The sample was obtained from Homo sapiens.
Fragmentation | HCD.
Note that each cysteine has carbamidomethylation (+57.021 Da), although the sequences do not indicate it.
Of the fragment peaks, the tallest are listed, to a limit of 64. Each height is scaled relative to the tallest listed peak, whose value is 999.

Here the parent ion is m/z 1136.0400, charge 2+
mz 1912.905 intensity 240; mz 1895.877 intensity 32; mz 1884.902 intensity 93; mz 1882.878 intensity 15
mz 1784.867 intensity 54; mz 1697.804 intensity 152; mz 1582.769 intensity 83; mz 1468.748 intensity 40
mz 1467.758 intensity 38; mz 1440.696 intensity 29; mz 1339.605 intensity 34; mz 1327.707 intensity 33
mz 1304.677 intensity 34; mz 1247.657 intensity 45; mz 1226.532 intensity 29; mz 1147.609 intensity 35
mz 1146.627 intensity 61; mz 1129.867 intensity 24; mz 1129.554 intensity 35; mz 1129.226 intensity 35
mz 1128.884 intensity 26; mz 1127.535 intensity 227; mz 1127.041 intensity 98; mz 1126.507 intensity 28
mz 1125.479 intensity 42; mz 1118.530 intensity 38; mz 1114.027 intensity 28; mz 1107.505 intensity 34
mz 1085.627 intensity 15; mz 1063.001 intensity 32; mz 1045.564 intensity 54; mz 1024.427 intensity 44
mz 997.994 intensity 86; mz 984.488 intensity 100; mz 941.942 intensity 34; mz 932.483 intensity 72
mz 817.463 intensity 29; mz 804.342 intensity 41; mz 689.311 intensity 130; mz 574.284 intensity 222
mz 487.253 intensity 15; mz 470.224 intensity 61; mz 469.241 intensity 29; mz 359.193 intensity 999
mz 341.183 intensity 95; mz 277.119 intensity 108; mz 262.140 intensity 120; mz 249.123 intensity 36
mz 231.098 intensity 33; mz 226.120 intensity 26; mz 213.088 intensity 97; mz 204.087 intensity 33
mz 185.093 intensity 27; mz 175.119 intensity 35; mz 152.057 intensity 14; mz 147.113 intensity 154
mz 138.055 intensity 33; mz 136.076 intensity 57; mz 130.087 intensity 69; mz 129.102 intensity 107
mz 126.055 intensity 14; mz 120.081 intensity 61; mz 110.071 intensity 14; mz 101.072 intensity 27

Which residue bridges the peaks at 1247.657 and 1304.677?
The match is glycine (G): gap 57.020, residue mass 57.021.

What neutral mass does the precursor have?
The calculation (m/z − 1.00728) × 2 returns 2270.065 Da.

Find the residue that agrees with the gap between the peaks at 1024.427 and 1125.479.
Peak-to-peak difference 101.052; matches threonine (T), residue mass 101.048.

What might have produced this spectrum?
FEISAIRDLTTGYDDSQPDK
Estimated probability: 0.99

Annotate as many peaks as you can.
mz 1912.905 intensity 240 b17; mz 1895.877 intensity 32 b17-NH3; mz 1884.902 intensity 93 a17; mz 1882.878 intensity 15 unassigned
mz 1784.867 intensity 54 b16; mz 1697.804 intensity 152 b15; mz 1582.769 intensity 83 b14; mz 1468.748 intensity 40 unassigned
mz 1467.758 intensity 38 b13; mz 1440.696 intensity 29 unassigned; mz 1339.605 intensity 34 y12; mz 1327.707 intensity 33 unassigned
mz 1304.677 intensity 34 b12; mz 1247.657 intensity 45 b11; mz 1226.532 intensity 29 y11; mz 1147.609 intensity 35 unassigned
mz 1146.627 intensity 61 b10; mz 1129.867 intensity 24 unassigned; mz 1129.554 intensity 35 unassigned; mz 1129.226 intensity 35 unassigned
mz 1128.884 intensity 26 unassigned; mz 1127.535 intensity 227 precursor-NH3²⁺; mz 1127.041 intensity 98 precursor-H2O²⁺; mz 1126.507 intensity 28 unassigned
mz 1125.479 intensity 42 y10; mz 1118.530 intensity 38 unassigned; mz 1114.027 intensity 28 unassigned; mz 1107.505 intensity 34 unassigned
mz 1085.627 intensity 15 unassigned; mz 1063.001 intensity 32 b19²⁺; mz 1045.564 intensity 54 b9; mz 1024.427 intensity 44 y9
mz 997.994 intensity 86 y18²⁺; mz 984.488 intensity 100 unassigned; mz 941.942 intensity 34 unassigned; mz 932.483 intensity 72 b8
mz 817.463 intensity 29 b7; mz 804.342 intensity 41 y7; mz 689.311 intensity 130 y6; mz 574.284 intensity 222 y5
mz 487.253 intensity 15 y4; mz 470.224 intensity 61 y4-NH3; mz 469.241 intensity 29 y4-H2O; mz 359.193 intensity 999 y3
mz 341.183 intensity 95 y3-H2O; mz 277.119 intensity 108 b2; mz 262.140 intensity 120 y2; mz 249.123 intensity 36 a2
mz 231.098 intensity 33 unassigned; mz 226.120 intensity 26 int QP; mz 213.088 intensity 97 int PD; mz 204.087 intensity 33 unassigned
mz 185.093 intensity 27 int PD-CO; mz 175.119 intensity 35 unassigned; mz 152.057 intensity 14 unassigned; mz 147.113 intensity 154 y1
mz 138.055 intensity 33 unassigned; mz 136.076 intensity 57 Y immonium; mz 130.087 intensity 69 y1-NH3; mz 129.102 intensity 107 y1-H2O
mz 126.055 intensity 14 unassigned; mz 120.081 intensity 61 F immonium; mz 110.071 intensity 14 unassigned; mz 101.072 intensity 27 Q immonium